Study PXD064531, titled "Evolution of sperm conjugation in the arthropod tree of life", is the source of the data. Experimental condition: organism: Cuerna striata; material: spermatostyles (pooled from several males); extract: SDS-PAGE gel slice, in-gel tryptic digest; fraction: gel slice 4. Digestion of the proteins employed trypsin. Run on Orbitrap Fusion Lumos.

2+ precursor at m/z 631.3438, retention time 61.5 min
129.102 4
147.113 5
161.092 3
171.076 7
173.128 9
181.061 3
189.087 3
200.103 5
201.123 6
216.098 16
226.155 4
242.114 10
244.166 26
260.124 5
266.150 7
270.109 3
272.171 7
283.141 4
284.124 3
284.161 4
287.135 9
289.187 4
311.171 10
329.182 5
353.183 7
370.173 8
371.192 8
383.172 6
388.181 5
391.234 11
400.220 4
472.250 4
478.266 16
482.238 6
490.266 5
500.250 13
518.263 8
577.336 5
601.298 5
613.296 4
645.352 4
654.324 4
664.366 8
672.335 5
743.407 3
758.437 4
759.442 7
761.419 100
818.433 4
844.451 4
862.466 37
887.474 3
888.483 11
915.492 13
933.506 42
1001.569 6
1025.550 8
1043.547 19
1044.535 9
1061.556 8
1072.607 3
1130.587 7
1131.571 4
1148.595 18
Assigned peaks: y1 (147.113) | y2 (244.166) | y3 (391.234) | y4 (478.266) | y5 (577.336) | y6 (664.366) | y7 (761.419) | y8 (862.466) | y9 (933.506) | y10 (1061.556) | y11 (1148.595) | b2 (201.123) | b3 (329.182) | b4 (400.220) | y1-H2O (129.102) | y2-H2O (226.155) | y7-H2O (743.407) | y8-H2O (844.451) | y9-H2O (915.492) | y10-H2O (1043.547) | y10-NH3 (1044.535) | y11-H2O (1130.587) | y11-NH3 (1131.571) | b3-H2O (311.171) | a2 (173.128) | int(QA) (200.103) | int(SQ) (216.098) | int(PSV-H2O) (266.150) | int(PSV) (284.161) | int(SQA) (287.135) | int(PSVS) (371.192) | int(SQAT) (388.181) | int(PSVSF) (518.263)
Ranking:
- ISQATPSVSFPK	very high
Modifications: none
Monoisotopic mass: 1260.6714 Da
Error: +1.3 ppm
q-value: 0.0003
From protein: Malate dehydrogenase (g.17591, A0A1B6F1E5)
Residues: 213-224
Precursor neutral mass: 1260.673 Da
Order not shown by the fragments: none